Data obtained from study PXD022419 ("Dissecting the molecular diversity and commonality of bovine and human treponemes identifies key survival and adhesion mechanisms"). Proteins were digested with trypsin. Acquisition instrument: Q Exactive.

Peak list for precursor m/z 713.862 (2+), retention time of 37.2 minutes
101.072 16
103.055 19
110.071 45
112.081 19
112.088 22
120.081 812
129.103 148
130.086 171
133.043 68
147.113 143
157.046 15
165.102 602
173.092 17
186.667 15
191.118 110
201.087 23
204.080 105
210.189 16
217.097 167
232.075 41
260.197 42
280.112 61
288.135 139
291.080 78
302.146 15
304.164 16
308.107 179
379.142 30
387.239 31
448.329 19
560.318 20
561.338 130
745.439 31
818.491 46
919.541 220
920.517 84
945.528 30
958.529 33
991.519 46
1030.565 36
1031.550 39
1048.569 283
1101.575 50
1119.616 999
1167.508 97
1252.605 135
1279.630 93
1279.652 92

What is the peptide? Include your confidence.
- FC(+57.02)AETTRPFGIK, 99%

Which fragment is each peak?
imm R-NH3 112.088; imm F 120.081; y1-H2O 129.103; y1-NH3 130.086; imm C(cam) 133.043; y1 147.113; internal-AE-CO 173.092; internal-AE 201.087; internal-C(+57.02)A-CO 204.080; internal-C(+57.02)A 232.075; y2 260.197; a2 280.112; b2 308.107; b3 379.142; y10++ 560.318; y5 561.338; y7 818.491; y8 919.541; y9-H2O 1030.565; y9-NH3 1031.550; y9 1048.569; y10 1119.616; b10 1167.508; y11 1279.652

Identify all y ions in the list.
y1, y2, y5, y7, y8, y9, y10 and y11.

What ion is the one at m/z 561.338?
Ion y5 is the peak at m/z 561.338: the last 5 residues (PFGIK), charge 1+.

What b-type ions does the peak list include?
b2, b3 and b10.